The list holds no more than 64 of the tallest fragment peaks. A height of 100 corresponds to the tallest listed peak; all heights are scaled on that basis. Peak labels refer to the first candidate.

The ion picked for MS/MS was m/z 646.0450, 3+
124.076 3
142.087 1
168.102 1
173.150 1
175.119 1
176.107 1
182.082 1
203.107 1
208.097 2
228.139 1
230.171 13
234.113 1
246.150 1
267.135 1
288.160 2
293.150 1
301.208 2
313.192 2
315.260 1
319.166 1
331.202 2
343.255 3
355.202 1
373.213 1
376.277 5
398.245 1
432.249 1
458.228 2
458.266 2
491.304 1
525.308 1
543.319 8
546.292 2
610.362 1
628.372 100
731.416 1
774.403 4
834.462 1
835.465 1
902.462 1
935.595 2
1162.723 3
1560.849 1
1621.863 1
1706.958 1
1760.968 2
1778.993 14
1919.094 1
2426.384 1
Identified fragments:
- whole tag, 230.17
- b1, 301.21
- y1, 376.28
- b2, 432.25
- y2, 491.30
- b3, 546.29
- b5, 774.40
- b6, 902.46
- y4, 935.60
- y6, 1162.72
- b10, 1560.85
Peptide matches:
  [TMT6plex]-AMNLDQVSK[TMT6plex]DK[TMT6plex] - 90%
Formula: C75[13C]12H149N18[15N]3O25S
Cleavages seen: 8 of 10
Source protein: Transcriptional enhancer factor TEF-5 (TEAD3, Q99594)
Observed mass: 1935.113 Da
Order not shown by the fragments: L4-D5, S8-K9

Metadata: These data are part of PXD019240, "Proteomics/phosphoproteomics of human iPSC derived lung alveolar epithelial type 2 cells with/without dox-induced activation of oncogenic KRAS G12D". The biological material was derived from Homo sapiens. Experimental condition: strain: iPSC line with NKX2-1 GFP and SFTPC tdTomato reporters; material: iPSC-derived alveolar epithelial type 2 cells; genotype: doxycycline-inducible KRAS G12D in AAVS1; extract: whole proteome; tmt mix: doxycycline vs vehicle. The proteins had been digested by trypsin. MS used: Q Exactive HF-X. Where isotope peaks gave a fragment's charge, it was converted to its singly charged m/z.